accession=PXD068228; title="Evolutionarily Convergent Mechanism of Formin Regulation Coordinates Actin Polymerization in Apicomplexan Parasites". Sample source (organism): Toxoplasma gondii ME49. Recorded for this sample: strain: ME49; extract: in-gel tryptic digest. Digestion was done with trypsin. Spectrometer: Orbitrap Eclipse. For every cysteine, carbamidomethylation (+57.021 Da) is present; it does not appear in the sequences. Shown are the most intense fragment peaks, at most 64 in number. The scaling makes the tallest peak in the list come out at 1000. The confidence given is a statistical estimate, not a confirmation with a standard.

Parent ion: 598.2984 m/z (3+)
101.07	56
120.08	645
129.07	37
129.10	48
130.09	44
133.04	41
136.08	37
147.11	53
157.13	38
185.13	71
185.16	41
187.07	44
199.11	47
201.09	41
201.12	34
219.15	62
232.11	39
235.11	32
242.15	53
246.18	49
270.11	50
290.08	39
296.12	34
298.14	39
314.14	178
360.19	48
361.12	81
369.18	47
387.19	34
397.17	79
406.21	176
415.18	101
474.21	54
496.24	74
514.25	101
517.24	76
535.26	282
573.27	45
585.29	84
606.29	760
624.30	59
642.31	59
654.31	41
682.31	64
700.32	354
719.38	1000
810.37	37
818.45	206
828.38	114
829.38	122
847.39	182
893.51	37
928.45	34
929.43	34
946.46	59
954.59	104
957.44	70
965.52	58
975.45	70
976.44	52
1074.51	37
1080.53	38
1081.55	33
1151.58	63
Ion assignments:
y6: 719.38
y5: 606.29
imm(F): 120.08
y4: 535.26
y7: 818.45
int PTD: 314.14
y3: 406.21
b9+i: 829.38
b9: 828.38
int PTDTV: 514.25
int PTDT: 415.18
int PTDTVA: 585.29
int AEC: 361.12
y4-H2O: 517.24
int LA: 185.13
b10: 975.45
b10-H2O: 957.44
y10: 1151.58
b7-H2O: 624.30
b7: 642.31
y8: 965.52
a2: 101.07
int LAEC: 474.21
y1: 147.11
y2: 246.18
y1-H2O: 129.10
y6²⁺: 360.19
int PT: 199.11
y1-NH3: 130.09
int AD: 187.07
int AE: 201.09
imm(C(cam)): 133.04
int EC: 290.08
y9: 1080.53
int LA-CO: 157.13
b9-H2O: 810.37
b2: 129.07
b11: 1074.51
int DTVA: 387.19
int TV: 201.12
int PTD-H2O: 296.12
Possible peptides:
1) GAPTDTVADFVLAECVK [high]
PTMs: only the fixed ones
Molecular formula: C78H125N19O27S
Monoisotopic mass: 1791.8713 Da
Cleavages seen: 11 of 16
Species: Toxoplasma gondii
Precursor neutral mass: 1791.873 Da
Order taken from the database: G1-A2, P3-V7